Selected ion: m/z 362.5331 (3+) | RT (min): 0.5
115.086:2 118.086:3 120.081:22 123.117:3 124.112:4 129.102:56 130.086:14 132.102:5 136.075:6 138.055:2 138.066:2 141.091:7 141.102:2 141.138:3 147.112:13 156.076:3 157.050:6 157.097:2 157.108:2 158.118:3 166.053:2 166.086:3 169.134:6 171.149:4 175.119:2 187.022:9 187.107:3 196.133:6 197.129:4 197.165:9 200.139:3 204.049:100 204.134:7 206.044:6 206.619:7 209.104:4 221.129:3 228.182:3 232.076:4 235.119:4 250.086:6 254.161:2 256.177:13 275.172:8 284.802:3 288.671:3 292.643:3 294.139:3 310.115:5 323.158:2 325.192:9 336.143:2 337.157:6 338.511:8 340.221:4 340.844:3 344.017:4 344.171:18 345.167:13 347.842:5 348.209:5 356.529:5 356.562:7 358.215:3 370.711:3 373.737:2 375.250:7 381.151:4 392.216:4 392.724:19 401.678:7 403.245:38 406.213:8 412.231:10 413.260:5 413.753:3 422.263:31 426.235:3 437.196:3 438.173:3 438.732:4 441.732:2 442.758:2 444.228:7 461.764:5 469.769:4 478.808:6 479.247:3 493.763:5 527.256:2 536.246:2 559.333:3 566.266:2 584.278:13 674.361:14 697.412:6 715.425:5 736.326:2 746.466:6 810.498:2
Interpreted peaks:
| m/z | ion |
|---|---|
| 147.112 | y1 |
| 204.134 | y2 |
| 275.172 | y3 |
| 412.231 | y4 |
| 206.619 | y4^2 |
| 527.256 | y5 |
| 584.278 | y6 |
| 292.643 | y6^2 |
| 256.177 | b2 |
| 403.245 | b3 |
| 559.333 | b5 |
| 674.361 | b6 |
| 406.213 | b7^2 |
| 441.732 | b8^2 |
| 129.102 | y1-18 |
| 130.086 | y1-17 |
| 187.107 | y2-17 |
| 566.266 | y6-18 |
| 120.081 | b2-17^2 |
| 228.182 | a2 |
| 375.250 | a3 |
| 356.529 | parent-18^3 |
| 310.115 | internal GDH |
| 381.151 | internal GDHA |
Shortlist: {"RVFVGDHAGK": "99%"}
Chemical formula: C48H76N16O13; Calculated monoisotopic mass: 1084.5778 Da; Precursor error: -0.3 ppm; Share of listed intensity explained: 36%; Bonds covered: 8 of 9; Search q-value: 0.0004; From protein: BLOC-2 complex member HPS5 (HPS5, Q9UPZ3); Protein's organism: Homo sapiens

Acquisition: The sample under study is from Homo sapiens. The sample: strain: LP-1; material: cell line MHC class I immunopeptides; extract: sequential acetonitrile elution (mix). Protease treatment was omitted before the peptides were measured. Spectra were recorded on Q Exactive using HCD fragmentation.